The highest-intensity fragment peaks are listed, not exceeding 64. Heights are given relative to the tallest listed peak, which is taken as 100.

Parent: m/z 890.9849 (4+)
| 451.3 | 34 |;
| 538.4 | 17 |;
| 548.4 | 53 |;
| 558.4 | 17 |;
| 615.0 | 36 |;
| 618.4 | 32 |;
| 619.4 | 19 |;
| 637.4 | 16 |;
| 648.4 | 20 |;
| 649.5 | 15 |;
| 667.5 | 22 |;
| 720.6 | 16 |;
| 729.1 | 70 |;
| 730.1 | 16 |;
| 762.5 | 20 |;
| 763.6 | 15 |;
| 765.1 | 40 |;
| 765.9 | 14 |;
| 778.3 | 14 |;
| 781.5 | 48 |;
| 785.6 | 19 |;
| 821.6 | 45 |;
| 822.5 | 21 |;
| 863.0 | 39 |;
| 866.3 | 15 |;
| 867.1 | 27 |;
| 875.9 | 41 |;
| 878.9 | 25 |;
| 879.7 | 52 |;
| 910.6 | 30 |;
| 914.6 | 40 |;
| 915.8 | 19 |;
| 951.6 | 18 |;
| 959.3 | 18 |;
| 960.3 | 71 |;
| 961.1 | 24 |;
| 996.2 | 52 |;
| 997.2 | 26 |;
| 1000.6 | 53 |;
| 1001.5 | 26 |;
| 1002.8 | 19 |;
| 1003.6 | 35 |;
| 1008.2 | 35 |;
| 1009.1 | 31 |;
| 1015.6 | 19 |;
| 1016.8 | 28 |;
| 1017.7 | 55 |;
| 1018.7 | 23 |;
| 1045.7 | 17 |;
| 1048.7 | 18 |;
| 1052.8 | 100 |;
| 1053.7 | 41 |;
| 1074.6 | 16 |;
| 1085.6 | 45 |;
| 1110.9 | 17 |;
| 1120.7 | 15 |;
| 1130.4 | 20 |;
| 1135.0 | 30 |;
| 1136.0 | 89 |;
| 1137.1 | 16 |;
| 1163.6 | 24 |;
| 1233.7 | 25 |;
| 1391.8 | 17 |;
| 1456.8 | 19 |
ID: [TMTpro]-LVMGGPQQLYHLDAYIPLQINSHESK[TMTpro] at M+1
Certainty: fair
Alternatives: [TMTpro]-LVMGGPQQLYHLDAYIPLQIN[Deamidated]SHESK[TMTpro] (speculative)
From protein: PIH1 domain-containing protein 1 (PIH1D1, Q9NWS0); Position in protein: 244-269; Protein's organism: Homo sapiens; Neutral mass: 3559.910 Da (M+1 peak)
Identified fragments for the first candidate:
| 451.3 | 34 | = y1;
| 538.4 | 17 | = y2;
| 548.4 | 53 | = ?;
| 558.4 | 17 | = ?;
| 615.0 | 36 | = ?;
| 618.4 | 32 | = ?;
| 619.4 | 19 | = ?;
| 637.4 | 16 | = ?;
| 648.4 | 20 | = b3;
| 649.5 | 15 | = ?;
| 667.5 | 22 | = y3;
| 720.6 | 16 | = ?;
| 729.1 | 70 | = y10++;
| 730.1 | 16 | = ?;
| 762.5 | 20 | = b5;
| 763.6 | 15 | = ?;
| 765.1 | 40 | = b11++;
| 765.9 | 14 | = ?;
| 778.3 | 14 | = y17+++;
| 781.5 | 48 | = ?;
| 785.6 | 19 | = y11++;
| 821.6 | 45 | = b12++;
| 822.5 | 21 | = ?;
| 863.0 | 39 | = ?;
| 866.3 | 15 | = ?;
| 867.1 | 27 | = y12++;
| 875.9 | 41 | = ?;
| 878.9 | 25 | = b13++;
| 879.7 | 52 | = ?;
| 910.6 | 30 | = ?;
| 914.6 | 40 | = b14++;
| 915.8 | 19 | = ?;
| 951.6 | 18 | = ?;
| 959.3 | 18 | = ?;
| 960.3 | 71 | = y14++;
| 961.1 | 24 | = ?;
| 996.2 | 52 | = b15++;
| 997.2 | 26 | = ?;
| 1000.6 | 53 | = ?;
| 1001.5 | 26 | = ?;
| 1002.8 | 19 | = ?;
| 1003.6 | 35 | = ?;
| 1008.2 | 35 | = ?;
| 1009.1 | 31 | = ?;
| 1015.6 | 19 | = ?;
| 1016.8 | 28 | = y15++;
| 1017.7 | 55 | = ?;
| 1018.7 | 23 | = ?;
| 1045.7 | 17 | = ?;
| 1048.7 | 18 | = ?;
| 1052.8 | 100 | = b16++;
| 1053.7 | 41 | = ?;
| 1074.6 | 16 | = ?;
| 1085.6 | 45 | = ?;
| 1110.9 | 17 | = ?;
| 1120.7 | 15 | = ?;
| 1130.4 | 20 | = ?;
| 1135.0 | 30 | = ?;
| 1136.0 | 89 | = ?;
| 1137.1 | 16 | = ?;
| 1163.6 | 24 | = ?;
| 1233.7 | 25 | = ?;
| 1391.8 | 17 | = b10;
| 1456.8 | 19 | = y10 or y23++

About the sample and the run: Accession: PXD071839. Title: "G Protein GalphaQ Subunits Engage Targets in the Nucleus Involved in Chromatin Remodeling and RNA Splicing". Sampled organism(s): Homo sapiens. Conditions of this sample: strain: HEK293A; material: cells; extract: streptavidin pulldown of biotinylated proteins; multiplexed conditions: Galphaq(Q209L)-TurboID, Galphaq(wild type)-TurboID, TurboID-CaaX control. Proteins were proteolysed with trypsin. Run on Orbitrap Fusion, fragmented with CID. Fragment tolerance: 0.5 m/z.